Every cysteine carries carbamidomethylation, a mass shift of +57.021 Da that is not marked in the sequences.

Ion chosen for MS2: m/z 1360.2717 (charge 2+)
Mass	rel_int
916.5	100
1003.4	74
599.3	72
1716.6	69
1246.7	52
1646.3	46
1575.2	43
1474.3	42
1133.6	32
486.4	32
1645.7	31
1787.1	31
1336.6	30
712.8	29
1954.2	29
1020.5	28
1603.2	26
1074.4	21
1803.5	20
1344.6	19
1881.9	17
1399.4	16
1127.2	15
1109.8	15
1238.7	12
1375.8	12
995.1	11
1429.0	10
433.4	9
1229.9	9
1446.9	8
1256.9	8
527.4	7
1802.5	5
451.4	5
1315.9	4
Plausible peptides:
1. (+26)-QLLSPGTALILLEAQAASGFLLDPVR [40%]
Precursor neutral mass: 2718.529 Da
Labelled peaks: 486.4: y4+, 599.3: y5+, 916.5: y8+, 1003.4: y9+, 1074.4: y10+, 1344.6: y13+, 1020.5: b10+, 1133.6: b11+, 1246.7: b12+, 1375.8: b13+, 1446.9: b14+, 1645.7: b16+, 451.4: b4-NH3+, 1229.9: b12-NH3+, 1429.0: b14-H2O+

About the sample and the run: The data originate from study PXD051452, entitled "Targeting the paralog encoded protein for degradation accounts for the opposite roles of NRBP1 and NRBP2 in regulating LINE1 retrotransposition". Sample species: Homo sapiens. The sample: strain: MCF-7; material: cells; extract: immunoprecipitate, in-gel trypsin digest. The protease here was trypsin. Fragment m/z values are accurate only to about 0.5.